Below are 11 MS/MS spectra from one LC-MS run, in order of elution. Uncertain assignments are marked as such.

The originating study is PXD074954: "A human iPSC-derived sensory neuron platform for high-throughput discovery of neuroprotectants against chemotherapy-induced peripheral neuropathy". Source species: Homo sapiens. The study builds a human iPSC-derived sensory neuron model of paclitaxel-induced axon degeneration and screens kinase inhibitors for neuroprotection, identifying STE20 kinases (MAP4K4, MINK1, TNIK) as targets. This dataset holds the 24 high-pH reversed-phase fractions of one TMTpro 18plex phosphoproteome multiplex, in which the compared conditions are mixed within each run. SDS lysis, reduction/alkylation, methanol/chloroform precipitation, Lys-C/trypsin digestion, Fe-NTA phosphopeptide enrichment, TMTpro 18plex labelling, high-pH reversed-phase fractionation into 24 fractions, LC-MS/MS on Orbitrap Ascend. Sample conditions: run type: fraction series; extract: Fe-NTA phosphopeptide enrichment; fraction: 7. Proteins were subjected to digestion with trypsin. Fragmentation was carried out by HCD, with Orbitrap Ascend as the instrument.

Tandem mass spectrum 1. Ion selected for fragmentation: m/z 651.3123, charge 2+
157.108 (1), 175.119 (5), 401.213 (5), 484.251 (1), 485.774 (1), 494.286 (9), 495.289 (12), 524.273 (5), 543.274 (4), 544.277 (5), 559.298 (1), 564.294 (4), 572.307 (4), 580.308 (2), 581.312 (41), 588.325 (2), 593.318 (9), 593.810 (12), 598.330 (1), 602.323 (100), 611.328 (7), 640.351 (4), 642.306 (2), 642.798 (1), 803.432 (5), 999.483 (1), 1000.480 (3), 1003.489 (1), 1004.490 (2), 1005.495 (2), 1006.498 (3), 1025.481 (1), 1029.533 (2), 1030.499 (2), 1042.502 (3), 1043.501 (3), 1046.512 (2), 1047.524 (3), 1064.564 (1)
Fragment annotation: y1 +R (175.119), y3 +PE (401.213), b3 +(+304.21)-GSD (564.294), y1-H2O (157.108), y4-H3PO4 (484.251), y5-H3PO4 (640.351), b5-H3PO4 (803.432), b7-H3PO4 (1029.533), precursor-H3PO4 2+ (602.323), precursor-H2O 2+ (642.306), precursor-NH3 2+ (642.798)
Match: (+304.21)-GSDRT(+79.97)PER
P(correct): 0.99
Bonds covered: 3 of 7 | Protein: Putative RNA-binding protein 15B (RBM15B, Q8NDT2) | Measured neutral mass: 1300.610 Da

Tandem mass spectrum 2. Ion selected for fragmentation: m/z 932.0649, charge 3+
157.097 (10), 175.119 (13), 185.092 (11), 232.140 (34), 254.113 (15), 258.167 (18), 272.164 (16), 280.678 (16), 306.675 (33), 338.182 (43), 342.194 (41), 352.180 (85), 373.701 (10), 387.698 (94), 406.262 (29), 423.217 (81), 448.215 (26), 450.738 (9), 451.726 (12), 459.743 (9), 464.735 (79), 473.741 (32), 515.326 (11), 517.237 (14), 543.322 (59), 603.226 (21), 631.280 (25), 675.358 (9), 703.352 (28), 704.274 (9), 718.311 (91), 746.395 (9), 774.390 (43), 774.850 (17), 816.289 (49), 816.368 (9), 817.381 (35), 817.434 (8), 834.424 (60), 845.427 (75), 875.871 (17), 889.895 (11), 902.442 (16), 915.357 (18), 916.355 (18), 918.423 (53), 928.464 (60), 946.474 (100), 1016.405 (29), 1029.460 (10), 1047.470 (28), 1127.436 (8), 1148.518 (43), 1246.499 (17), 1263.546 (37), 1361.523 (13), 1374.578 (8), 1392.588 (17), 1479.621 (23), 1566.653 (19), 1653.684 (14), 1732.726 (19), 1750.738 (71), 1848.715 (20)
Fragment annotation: y1 +R (175.119), y2 +G (232.140), y4 +SE (448.215), y7 +SNS(+79.97) (816.289), y8 +V (915.357), y9 +T (1016.405), y11 +TE (1246.499), y12 +D (1361.523), y17 (1848.715), b1 +(+304.21)-T (406.262), b2 +H (543.322), b2 2+ (272.164), b3 +C(+57.02) (703.352), b3 2+ (352.180), b4 +A (774.390), b4 2+ (387.698), b5 +A (845.427), b5 2+ (423.217), b6 +T (946.474), b6 2+ (473.741), b12 2+ (774.850), b14 2+ +TE (889.895), y5-H3PO4 (517.237), y6-H3PO4 (631.280), y7-H3PO4 (718.311), y8-H3PO4 (817.381), y9-H3PO4 (918.423), y10-H3PO4 (1047.470), y10-H2O (1127.436), y11-H3PO4 (1148.518), y12-H3PO4 (1263.546), y13-H3PO4 (1392.588), y14-H3PO4 (1479.621), y15-H3PO4 (1566.653), y16-H3PO4 (1653.684), y17-H3PO4 (1750.738), y17-H3PO4 2+ (875.871), y17-NH3 2+ (916.355), b6-H2O (928.464), b6-H2O 2+ (464.735), b13-H2O 2+ (816.368), a2 (515.326), a3 (675.358), a4 (746.395), a5 (817.434), PS-CO internal (157.097), PS internal (185.092), PSSSED internal (603.226)
Match: (+304.21)-THC(+57.02)AATPSSSEDTETVSNS(+79.97)SEGR
P(correct): 0.90
Other candidates: (+304.21)-THC(+57.02)AATPSSSEDTETVSNSS(+79.97)EGR, probability 0.05
The doubt is over which residue is modified.
Bonds covered: 14 of 22 | Protein: Autophagy-related protein 13 (ATG13, O75143) | Measured neutral mass: 2793.173 Da

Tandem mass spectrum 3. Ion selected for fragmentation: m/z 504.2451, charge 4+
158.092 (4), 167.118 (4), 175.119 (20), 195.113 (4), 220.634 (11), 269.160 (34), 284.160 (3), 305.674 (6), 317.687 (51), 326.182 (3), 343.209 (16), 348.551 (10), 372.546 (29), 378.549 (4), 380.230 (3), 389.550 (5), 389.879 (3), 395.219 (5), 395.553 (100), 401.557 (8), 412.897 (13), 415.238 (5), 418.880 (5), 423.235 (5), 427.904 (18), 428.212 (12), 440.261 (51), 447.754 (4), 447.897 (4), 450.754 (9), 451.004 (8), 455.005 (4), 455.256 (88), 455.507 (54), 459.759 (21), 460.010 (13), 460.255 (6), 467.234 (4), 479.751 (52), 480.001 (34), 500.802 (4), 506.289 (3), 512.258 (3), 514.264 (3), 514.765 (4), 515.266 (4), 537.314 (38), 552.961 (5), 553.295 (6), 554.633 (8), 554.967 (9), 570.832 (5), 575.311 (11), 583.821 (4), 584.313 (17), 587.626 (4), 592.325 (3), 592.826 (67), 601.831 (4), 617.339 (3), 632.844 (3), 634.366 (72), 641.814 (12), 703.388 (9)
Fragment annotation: y1 +R (175.119), y3 +PA (343.209), y4 +P (440.261), y4 2+ (220.634), y5 +P (537.314), y5 2+ (269.160), y6 +P (634.366), y6 2+ (317.687), y11 3+ (447.897), b2 +(+304.21)-SN (506.289), y1-NH3 (158.092), y3-NH3 (326.182), y4-NH3 (423.235), y6-NH3 (617.339), y7-H3PO4 (703.388), b3-H3PO4 (575.311), b6-H3PO4 2+ (500.802), b8-H3PO4 2+ (641.814), precursor-H3PO4 4+ (479.751), PPPPA internal (460.255), precursor-H3PO4 4+ 13C (480.001)
Match: (+304.21)-SNS(+79.97)LRRDS(+79.97)PPPPAR
P(correct): 0.75
Other candidates: (+304.21)-S(+79.97)NSLRRDS(+79.97)PPPPAR, probability 0.20
The doubt is over which residue is modified.
Protein: Serine/threonine-protein kinase PAK 4 (PAK4, O96013) | Measured neutral mass: 2012.951 Da

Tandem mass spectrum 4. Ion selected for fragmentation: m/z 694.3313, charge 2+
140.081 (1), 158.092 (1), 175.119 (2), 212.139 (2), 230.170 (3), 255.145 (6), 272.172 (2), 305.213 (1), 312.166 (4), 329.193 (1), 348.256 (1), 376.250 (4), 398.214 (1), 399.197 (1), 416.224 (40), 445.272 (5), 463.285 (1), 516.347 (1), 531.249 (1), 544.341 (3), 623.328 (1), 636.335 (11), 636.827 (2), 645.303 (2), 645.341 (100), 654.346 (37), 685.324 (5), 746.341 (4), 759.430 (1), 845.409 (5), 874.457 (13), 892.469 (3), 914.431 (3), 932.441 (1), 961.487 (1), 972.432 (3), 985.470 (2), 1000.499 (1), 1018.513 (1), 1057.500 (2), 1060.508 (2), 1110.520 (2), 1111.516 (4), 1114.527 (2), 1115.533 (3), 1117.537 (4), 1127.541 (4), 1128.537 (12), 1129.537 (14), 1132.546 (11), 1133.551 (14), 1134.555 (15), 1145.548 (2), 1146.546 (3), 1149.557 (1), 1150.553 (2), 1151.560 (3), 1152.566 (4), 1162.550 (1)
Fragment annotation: y1 +R (175.119), y2 +P (272.172), y3 +G (329.193), y4 +S (416.224), y5 +D (531.249), y7 +TN (746.341), y8 +V (845.409), b1 +(+304.21)-A (376.250), b6 (972.432), y1-NH3 (158.092), y2-NH3 (255.145), y3-NH3 (312.166), y4-H2O (398.214), y4-NH3 (399.197), y9-H3PO4 (914.431), b2-H3PO4 (445.272), b3-H3PO4 (544.341), b5-H3PO4 (759.430), b6-H3PO4 (874.457), b7-H3PO4 (961.487), b8-H3PO4 (1018.513), a1 (348.256), precursor-H3PO4 2+ (645.341), precursor-H2O 2+ (685.324), tag ion (305.213)
Match: (+304.21)-AS(+79.97)VTNDSGPR
P(correct): 0.99
Bonds covered: 8 of 9 | Protein: Elongator complex protein 4 (ELP4, Q96EB1) | Measured neutral mass: 1386.648 Da

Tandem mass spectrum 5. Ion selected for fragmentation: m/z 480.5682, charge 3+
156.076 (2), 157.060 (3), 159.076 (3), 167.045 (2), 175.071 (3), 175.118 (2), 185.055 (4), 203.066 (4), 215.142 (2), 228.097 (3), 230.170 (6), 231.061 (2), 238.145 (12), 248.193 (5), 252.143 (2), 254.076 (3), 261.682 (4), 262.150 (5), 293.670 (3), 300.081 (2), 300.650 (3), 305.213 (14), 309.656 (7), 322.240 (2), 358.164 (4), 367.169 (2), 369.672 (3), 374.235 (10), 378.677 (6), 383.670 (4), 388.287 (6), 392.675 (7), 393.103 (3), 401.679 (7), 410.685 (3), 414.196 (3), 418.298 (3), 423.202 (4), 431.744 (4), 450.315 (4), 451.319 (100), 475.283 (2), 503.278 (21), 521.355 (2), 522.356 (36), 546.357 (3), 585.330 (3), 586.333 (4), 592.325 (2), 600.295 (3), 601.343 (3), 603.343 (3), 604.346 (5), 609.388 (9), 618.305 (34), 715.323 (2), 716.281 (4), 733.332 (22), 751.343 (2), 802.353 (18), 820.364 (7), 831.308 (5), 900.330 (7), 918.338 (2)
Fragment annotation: y1 +K(+304.21) (451.319), y2 +A (522.356), y2 2+ (261.682), y3 +S (609.388), b3 +(+304.21)-S(+79.97)ED (716.281), b4 +D (831.308), b5 +S (918.338), b2-H3PO4 (503.278), b3-H3PO4 (618.305), b4-H3PO4 (733.332), b5-H3PO4 (820.364), b5-H2O (900.330), SA internal (159.076), DS-CO internal (175.071), DS-H2O internal (185.055), DS internal (203.066), DD internal (231.061), tag ion (305.213)
Match: (+304.21)-S(+79.97)EDDSAK(+304.21)
P(correct): 0.99
Bonds covered: 4 of 6 | Protein: DNA topoisomerase 2-beta (TOP2B, Q02880) | Measured neutral mass: 1438.683 Da

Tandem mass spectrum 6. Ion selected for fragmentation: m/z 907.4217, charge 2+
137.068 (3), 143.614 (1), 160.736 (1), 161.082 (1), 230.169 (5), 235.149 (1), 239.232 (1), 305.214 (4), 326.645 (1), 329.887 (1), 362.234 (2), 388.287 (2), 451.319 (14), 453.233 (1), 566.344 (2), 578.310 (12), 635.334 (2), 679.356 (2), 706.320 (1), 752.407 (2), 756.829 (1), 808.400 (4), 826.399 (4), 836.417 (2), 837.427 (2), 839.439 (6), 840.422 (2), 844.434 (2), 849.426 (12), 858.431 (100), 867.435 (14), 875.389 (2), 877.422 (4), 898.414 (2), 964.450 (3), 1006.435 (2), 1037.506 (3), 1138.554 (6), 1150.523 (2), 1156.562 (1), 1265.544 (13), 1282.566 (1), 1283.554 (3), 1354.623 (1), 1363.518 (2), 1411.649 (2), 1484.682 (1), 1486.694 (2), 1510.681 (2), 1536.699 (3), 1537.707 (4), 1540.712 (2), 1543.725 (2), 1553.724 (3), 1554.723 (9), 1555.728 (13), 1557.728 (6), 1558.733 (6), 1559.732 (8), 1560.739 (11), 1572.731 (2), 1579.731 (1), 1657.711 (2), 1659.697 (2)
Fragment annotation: y1 +K(+304.21) (451.319), y2 +D (566.344), y4 +GE (752.407), y5 +S (839.439), y6 +S(+79.97) (1006.435), b1 +(+304.21)-G (362.234), b3 +TD (578.310), b4 +T (679.356), b5 +E (808.400), b10 (1363.518), y7-H3PO4 (1037.506), y8-H3PO4 (1138.554), y10-H3PO4 (1354.623), b6-H3PO4 (877.422), b7-H3PO4 (964.450), b9-H3PO4 (1150.523), b10-H3PO4 (1265.544), precursor-H3PO4 2+ (858.431), precursor-H2O 2+ (898.414), tag ion (305.214)
Match: (+304.21)-GTDTES(+79.97)SGEDK(+304.21)
P(correct): 0.98
Bonds covered: 8 of 10 | Protein: DDB1- and CUL4-associated factor 8 (DCAF8, Q5TAQ9) | Measured neutral mass: 1812.829 Da

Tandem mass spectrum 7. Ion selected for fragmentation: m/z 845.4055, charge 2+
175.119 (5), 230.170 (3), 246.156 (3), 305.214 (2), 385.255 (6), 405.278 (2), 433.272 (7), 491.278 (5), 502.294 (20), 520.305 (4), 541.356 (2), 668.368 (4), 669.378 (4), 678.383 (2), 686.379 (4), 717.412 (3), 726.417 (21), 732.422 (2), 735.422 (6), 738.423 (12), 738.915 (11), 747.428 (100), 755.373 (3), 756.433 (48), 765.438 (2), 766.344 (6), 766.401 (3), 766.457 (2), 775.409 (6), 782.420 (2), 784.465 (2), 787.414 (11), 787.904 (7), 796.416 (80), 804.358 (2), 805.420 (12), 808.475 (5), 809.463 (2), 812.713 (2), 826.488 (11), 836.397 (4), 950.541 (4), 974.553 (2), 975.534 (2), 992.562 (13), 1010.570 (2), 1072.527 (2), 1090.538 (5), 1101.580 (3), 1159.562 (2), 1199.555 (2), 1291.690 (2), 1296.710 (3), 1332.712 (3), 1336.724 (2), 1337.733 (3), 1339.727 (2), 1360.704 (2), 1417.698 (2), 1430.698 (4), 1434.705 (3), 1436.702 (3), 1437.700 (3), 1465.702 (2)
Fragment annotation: y1 +R (175.119), y3 +PI (385.255), y4 +R (541.356), y7 +PST (826.488), y9 +PS(+79.97) (1090.538), b1 +(+304.21)-Q (433.272), y7-H2O (808.475), y7-NH3 (809.463), y9-H3PO4 (992.562), y9-H2O (1072.527), y10-H3PO4 (1159.562), b2-H3PO4 (502.294), b4-H3PO4 (766.344), a1 (405.278), precursor-H3PO4 2+ (796.416), precursor-H2O 2+ (836.397), tag ion (305.214)
Match: (+304.21)-QS(+79.97)PS(+79.97)PSTRPIR
P(correct): 0.95
Bonds covered: 6 of 10 | Protein: Serine/arginine repetitive matrix protein 1 (SRRM1, Q8IYB3) | Measured neutral mass: 1688.796 Da

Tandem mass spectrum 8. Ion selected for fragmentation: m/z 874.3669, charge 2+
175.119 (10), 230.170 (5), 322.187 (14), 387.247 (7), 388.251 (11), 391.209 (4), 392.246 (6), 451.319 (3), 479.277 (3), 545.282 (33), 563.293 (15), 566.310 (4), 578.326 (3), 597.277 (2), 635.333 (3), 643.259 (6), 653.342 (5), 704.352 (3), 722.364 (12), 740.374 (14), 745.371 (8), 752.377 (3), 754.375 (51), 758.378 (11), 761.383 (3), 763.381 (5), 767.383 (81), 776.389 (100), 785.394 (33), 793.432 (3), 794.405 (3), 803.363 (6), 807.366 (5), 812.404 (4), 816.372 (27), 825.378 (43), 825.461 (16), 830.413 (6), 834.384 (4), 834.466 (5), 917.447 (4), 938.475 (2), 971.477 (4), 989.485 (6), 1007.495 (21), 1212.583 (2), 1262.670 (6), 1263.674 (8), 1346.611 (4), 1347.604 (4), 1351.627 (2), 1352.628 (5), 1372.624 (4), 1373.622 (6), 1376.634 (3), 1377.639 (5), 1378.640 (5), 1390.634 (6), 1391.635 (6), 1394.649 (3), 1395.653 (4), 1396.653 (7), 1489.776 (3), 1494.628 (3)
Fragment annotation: y1 +R (175.119), y2 +F (322.187), y5 +PGS(+79.97) (643.259), b1 +(+304.21)-S (392.246), b2 +S (479.277), b3 +S (566.310), b4 +S (653.342), b5 +S (740.374), b7 +PT (938.475), y3-H3PO4 (391.209), y5-H3PO4 (545.282), b4-H2O (635.333), b5-H2O (722.364), b8-H3PO4 (1007.495), precursor-H3PO4 2+ (825.378)
Match: (+304.21)-SSSSSPTS(+79.97)PGS(+79.97)FR
P(correct): 0.90
Bonds covered: 9 of 12 | Protein: Serine/threonine-protein kinase DCLK2 (DCLK2, Q8N568) | Measured neutral mass: 1746.719 Da

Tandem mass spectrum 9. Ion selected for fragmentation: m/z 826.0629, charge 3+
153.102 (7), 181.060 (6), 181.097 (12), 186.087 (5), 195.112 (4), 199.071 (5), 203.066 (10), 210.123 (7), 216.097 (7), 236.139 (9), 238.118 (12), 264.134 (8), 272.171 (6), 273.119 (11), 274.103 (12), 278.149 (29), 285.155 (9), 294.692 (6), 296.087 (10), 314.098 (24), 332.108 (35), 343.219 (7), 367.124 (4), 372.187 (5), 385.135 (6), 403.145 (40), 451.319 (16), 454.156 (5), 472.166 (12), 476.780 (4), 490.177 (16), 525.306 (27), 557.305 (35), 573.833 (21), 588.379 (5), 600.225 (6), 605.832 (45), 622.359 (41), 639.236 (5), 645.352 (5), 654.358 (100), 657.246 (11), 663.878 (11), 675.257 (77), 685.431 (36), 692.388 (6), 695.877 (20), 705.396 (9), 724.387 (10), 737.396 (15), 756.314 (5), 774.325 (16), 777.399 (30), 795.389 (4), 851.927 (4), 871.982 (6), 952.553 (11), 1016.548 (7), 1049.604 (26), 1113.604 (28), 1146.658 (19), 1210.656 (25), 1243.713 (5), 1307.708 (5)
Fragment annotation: y1 +K(+304.21) (451.319), y2 +H (588.379), y2 2+ (294.692), y3 +P (685.431), y3 2+ (343.219), y6 +PSM(+15.99) (1016.548), y7 +P (1113.604), y7 2+ (557.305), y8 +P (1210.656), y8 2+ (605.832), y9 +P (1307.708), y9 2+ (654.358), y11 2+ +TT(+79.97) (795.389), y12 2+ +I (851.927), b3 +(+42.01)-SSD (332.108), b4 +A (403.145), b5 +S (490.177), b7 +QG (675.257), b8 +V (774.325), y6-CH4SO (952.553), y7-CH4SO (1049.604), y7-CH4SO 2+ (525.306), y8-CH4SO (1146.658), y8-CH4SO 2+ (573.833), y9-CH4SO (1243.713), y9-CH4SO 2+ (622.359), y9-H2O 2+ (645.352), y10-H3PO4 2+ (695.877), b2-H2O (199.071), b3-H2O (314.098), b4-H2O (385.135), b5-H2O (472.166), b6-H2O (600.225), b7-H2O (657.246), b8-H2O (756.314), QG internal (186.087), PP internal (195.112), SD internal (203.066), SQ internal (216.097), SQG internal (273.119), SDA internal (274.103), QGV internal (285.155), SQGV internal (372.187)
Match: (+42.01)-SSDASQGVITT(+79.97)PPPPSM(+15.99)PHK(+304.21)
P(correct): 0.95
Bonds covered: 13 of 19 | Protein: Gamma-adducin (ADD3, Q9UEY8) | Measured neutral mass: 2475.167 Da

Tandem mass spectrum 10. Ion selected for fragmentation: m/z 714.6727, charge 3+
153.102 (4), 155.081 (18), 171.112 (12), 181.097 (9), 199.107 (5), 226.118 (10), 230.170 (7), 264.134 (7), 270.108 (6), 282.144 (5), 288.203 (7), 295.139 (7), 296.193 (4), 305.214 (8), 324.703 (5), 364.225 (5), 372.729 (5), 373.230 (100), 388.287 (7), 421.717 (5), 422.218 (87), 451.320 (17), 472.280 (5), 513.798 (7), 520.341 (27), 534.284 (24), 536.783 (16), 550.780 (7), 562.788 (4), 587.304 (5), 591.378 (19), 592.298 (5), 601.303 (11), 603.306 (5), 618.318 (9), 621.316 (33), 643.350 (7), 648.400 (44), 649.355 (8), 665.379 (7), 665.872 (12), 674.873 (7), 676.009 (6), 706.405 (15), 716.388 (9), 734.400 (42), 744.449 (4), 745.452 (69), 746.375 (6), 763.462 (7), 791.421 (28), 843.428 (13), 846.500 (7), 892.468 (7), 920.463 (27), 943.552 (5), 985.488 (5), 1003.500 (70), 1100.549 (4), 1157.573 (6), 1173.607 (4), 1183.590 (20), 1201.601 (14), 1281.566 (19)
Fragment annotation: y1 +K(+304.21) (451.320), y2 +S(+79.97) (618.318), y4 +GA (746.375), y5 +P (843.428), y5 2+ (422.218), b3 +(+304.21)-GGD (534.284), b4 +S (621.316), b5 +I (734.400), b6 +G (791.421), b7 +E (920.463), y2-H3PO4 (520.341), y3-H3PO4 (591.378), y3-H3PO4 2+ (296.193), y4-H3PO4 (648.400), y4-H3PO4 2+ (324.703), y5-H3PO4 (745.452), y5-H3PO4 2+ (373.230), y6-H3PO4 (846.500), y7-H3PO4 (943.552), y7-H3PO4 2+ (472.280), y8-H3PO4 2+ (562.788), b4-H2O (603.306), b5-H2O (716.388), b8-H3PO4 (1003.500), b9-H3PO4 (1100.549), b10-H3PO4 (1201.601), b10-H2O (1281.566), a5 (706.405), a7 (892.468), PG internal (155.081), IG internal (171.112), PT-H2O internal (181.097), PT internal (199.107), PGA internal (226.118), tag ion (305.214)
Match: (+304.21)-GGDSIGET(+79.97)PTPGAS(+79.97)K(+304.21)
P(correct): 0.99
Bonds covered: 9 of 14 | Protein: Splicing factor 3B subunit 1 (SF3B1, O75533) | Measured neutral mass: 2140.996 Da

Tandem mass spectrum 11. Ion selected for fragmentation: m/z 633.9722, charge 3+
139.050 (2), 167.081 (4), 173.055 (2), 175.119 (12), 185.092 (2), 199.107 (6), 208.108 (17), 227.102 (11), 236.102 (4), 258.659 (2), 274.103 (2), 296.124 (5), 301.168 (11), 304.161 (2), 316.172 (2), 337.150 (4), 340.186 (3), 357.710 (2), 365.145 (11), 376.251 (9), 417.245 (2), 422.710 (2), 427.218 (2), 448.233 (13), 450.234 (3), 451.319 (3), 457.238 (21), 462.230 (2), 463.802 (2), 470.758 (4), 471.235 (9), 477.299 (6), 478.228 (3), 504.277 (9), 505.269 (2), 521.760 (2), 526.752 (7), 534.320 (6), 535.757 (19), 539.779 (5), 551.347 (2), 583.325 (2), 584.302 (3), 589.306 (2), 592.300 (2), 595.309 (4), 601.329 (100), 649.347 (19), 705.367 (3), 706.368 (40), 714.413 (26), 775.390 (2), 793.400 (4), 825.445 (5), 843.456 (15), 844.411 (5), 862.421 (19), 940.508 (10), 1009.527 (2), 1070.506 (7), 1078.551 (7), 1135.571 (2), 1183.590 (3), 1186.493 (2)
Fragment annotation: y1 +R (175.119), y2 +E (304.161), y3 +L (417.245), y4 +S (504.277), y5 +P (601.329), y5 2+ (301.168), y6 +L (714.413), y6 2+ (357.710), y7 +E (843.456), y8 +P (940.508), y8 2+ (470.758), b1 +(+304.21)-A (376.251), b2 +T (477.299), b3 +G (534.320), b4 +D (649.347), b5 +G (706.368), b6 +S (793.400), b9 +S(+79.97)PE (1186.493), y5-H2O (583.325), y5-NH3 (584.302), y7-H2O (825.445), y9-H3PO4 (1009.527), y9-H3PO4 2+ (505.269), b6-H2O (775.390), b7-H3PO4 (862.421), PS-H2O internal (167.081), GD internal (173.055), PS internal (185.092), PE-CO internal (199.107), PE internal (227.102), TGD internal (274.103), PEL internal (340.186), ELPS internal (427.218)
Match: (+304.21)-ATGDGSS(+79.97)PELPSLER
P(correct): 0.99
Bonds covered: 14 of 14 | Protein: Zinc finger protein 106 (ZNF106, Q9H2Y7) | Measured neutral mass: 1898.895 Da